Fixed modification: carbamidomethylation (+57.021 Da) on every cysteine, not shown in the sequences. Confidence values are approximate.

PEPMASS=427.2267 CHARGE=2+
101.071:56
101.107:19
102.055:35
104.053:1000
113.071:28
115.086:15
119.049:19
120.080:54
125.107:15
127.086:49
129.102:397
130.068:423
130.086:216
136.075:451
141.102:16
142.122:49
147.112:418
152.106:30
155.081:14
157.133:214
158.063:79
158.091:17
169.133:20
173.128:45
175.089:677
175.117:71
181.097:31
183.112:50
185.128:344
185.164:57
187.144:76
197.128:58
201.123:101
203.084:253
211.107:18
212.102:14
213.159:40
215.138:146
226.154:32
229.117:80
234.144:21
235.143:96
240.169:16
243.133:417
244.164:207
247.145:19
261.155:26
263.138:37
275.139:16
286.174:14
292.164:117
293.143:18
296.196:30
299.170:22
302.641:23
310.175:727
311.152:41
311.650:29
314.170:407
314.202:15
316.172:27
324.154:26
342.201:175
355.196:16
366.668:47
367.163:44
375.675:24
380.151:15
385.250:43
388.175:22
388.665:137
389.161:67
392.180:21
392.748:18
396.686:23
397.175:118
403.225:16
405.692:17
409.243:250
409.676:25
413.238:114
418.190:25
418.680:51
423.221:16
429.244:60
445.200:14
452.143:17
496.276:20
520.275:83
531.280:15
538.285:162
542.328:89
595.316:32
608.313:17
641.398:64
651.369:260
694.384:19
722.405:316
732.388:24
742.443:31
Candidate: MALEVYK
P(correct): 0.99
Mods: none; Elemental formula: C39H64N8O11S; Calculated monoisotopic mass: 852.4415 Da; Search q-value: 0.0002
Peak labels:
y1+ 147.112
y2+ 310.175
y3+ 409.243
y4+ 538.285
y5+ 651.369
y6+ 722.405
b2+ 203.084
y1-H2O+ 129.102
y1-NH3+ 130.086
y2-H2O+ 292.164
y4-H2O+ 520.275
a2+ 175.089
internal AL-CO 157.133
internal AL 185.128
internal EV-CO 201.123
internal EV-H2O 211.107
internal LE-CO 215.138
internal EV 229.117
internal VY-CO 235.143
internal LE 243.133
internal VY 263.138
internal ALE 314.170
internal LEV 342.201
internal EVY 392.180
internal ALEV 413.238
imm K 101.107
imm E 102.055
imm M 104.053
imm Y 136.075

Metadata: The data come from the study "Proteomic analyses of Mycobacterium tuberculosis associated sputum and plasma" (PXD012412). Species in the dataset: Mycobacterium tuberculosis and Homo sapiens. Experimental condition: material: blood plasma; extract: FASP tryptic digest. The peptides result from digestion with trypsin. Spectra were recorded on Q Exactive using HCD fragmentation.